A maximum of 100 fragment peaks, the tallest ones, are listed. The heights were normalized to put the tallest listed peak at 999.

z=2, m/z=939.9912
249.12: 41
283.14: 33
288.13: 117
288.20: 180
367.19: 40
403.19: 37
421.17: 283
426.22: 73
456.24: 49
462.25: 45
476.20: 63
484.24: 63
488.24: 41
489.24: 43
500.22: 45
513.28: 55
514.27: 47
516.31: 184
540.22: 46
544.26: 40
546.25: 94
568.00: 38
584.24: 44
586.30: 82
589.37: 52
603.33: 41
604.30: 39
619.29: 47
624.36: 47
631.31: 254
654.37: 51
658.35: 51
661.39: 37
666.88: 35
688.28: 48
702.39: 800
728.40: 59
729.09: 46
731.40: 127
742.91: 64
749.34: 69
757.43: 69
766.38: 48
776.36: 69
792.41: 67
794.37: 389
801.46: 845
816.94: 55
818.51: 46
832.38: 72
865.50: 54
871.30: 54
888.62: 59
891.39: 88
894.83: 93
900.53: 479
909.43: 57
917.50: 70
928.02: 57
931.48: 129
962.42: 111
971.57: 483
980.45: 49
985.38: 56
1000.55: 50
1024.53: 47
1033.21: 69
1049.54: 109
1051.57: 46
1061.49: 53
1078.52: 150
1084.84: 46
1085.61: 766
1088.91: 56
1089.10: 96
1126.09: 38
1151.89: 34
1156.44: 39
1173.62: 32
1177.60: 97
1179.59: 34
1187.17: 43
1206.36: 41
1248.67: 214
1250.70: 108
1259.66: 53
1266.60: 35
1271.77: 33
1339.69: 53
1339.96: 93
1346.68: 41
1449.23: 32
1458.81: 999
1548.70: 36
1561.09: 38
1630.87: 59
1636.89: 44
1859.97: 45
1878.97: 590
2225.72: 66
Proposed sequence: FTGDPLYNAVVWLDLR [near certain, 99%]
Modifications: none; Formula: C89H131N21O24; Calculated monoisotopic mass: 1877.9676 Da; Precursor error: +0.1 ppm; Bonds covered: 10 of 15; Precursor neutral mass: 1877.968 Da
Fragment annotation: y(12) 1458.81; y(6) 801.46; y(5) 702.39; y(9) 1085.61; precursor 1878.97; y(8) 971.57; y(7) 900.53; b(7) 794.37; b(4) 421.17; b(6) 631.31; y(10) 1248.67; y(4) 516.31; y(2) 288.20; b(10) 1078.52; precursor-NH3^2 931.48; b(3)-H2O 288.13; b(9)-NH3 962.42; b(11) 1177.60; b(8)-NH3 891.39; b(7)-H2O 776.36; y(14) 1630.87; b(10)-NH3 1061.49; int PLYNAV 658.35; int VWLD 514.27; b(5)-H2O 500.22; int DPLY 489.24; b(2) 249.12

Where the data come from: Sample origin: Mus musculus. Recorded for this sample: material: sperm from caudal epididymis; time: 8 weeks old; multiplexed genotypes: Tmem232 knockout and wild type. The digest was prepared with trypsin. Which instrument? timsTOF Pro. Peaks come from MaxQuant's processed lists, in which most multiply charged fragments are given as 1+.